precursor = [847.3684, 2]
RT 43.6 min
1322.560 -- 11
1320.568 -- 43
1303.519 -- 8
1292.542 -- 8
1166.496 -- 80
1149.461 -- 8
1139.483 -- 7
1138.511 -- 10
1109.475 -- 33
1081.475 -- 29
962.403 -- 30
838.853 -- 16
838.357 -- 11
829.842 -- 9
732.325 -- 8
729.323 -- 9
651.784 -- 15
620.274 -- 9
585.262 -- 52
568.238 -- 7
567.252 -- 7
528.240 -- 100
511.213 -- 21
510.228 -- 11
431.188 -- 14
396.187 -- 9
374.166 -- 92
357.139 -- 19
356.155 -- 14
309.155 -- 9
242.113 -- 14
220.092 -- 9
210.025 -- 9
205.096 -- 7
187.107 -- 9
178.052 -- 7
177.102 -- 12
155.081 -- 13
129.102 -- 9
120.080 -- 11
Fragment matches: imm. F (120.080), int(GP) (155.081), a_2 (177.102), b_2 (205.096), y_2 (220.092), int(PGS) (242.113), int(GPGP) (309.155), y_4-H2O (356.155), y_4-NH3 (357.139), y_4 (374.166), int(PGPGS) (396.187), y_5 (431.188), y_6-H2O (510.228), y_6-NH3 (511.213), y_6 (528.240), y_7-H2O (567.252), y_7-NH3 (568.238), y_7 (585.262), b_6 (620.274), b_15-H2O^2 (651.784), y_8 (732.325), prec-H2O^2 (838.357), prec-NH3^2 (838.853), b_11 (962.403), a_12 (1081.475), b_12 (1109.475), b_13-NH3 (1149.461), b_13 (1166.496), b_15 (1320.568)
Peptide candidates:
#1 GFGDSRGGGGNFGPGPGSN - 90%
Theoretical neutral mass: 1692.7241 Da
Matched intensity: 88%
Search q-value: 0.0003
Protein: Heterogeneous nuclear ribonucleoproteins A2/B1 (HNRNPA2B1, P22626)
Neutral mass: 1692.722 Da
Specificity: one end was not made by the enzyme
Order taken from the database: G1-F2, G3-R6, G7-N11, P16-G17, S18-N19

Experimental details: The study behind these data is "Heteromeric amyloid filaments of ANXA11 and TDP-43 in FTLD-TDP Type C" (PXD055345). Sample source (organism): Homo sapiens. Peptides were generated by digestion with chymotrypsin. Precursors were fragmented using HCD; instrument: Q Exactive Plus.